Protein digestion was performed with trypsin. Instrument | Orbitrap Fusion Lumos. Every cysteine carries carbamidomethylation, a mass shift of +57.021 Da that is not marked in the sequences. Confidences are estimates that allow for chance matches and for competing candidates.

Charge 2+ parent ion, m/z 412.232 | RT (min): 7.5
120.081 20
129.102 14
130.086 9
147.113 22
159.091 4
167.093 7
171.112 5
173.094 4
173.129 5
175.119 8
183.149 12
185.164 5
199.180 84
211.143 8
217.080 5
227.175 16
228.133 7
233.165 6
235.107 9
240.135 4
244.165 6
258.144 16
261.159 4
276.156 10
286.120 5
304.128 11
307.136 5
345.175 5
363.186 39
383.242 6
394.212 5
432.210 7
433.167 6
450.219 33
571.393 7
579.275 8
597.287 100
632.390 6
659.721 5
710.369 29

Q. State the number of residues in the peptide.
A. A total of 7 residues.

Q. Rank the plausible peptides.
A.
1. LLFSSEK (high, 99%)

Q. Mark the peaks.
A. 120.081 = Imm-F; 129.102 = y1-H2O+; 130.086 = y1-NH3+; 147.113 = y1+; 199.180 = a2+; 217.080 = internal SE; 227.175 = b2+; 233.165 = internal LF-CO; 235.107 = internal FS; 258.144 = y2-H2O+; 261.159 = internal LF; 276.156 = y2+; 345.175 = y3-H2O+; 363.186 = y3+; 432.210 = y4-H2O+; 450.219 = y4+; 579.275 = y5-H2O+; 597.287 = y5+; 710.369 = y6+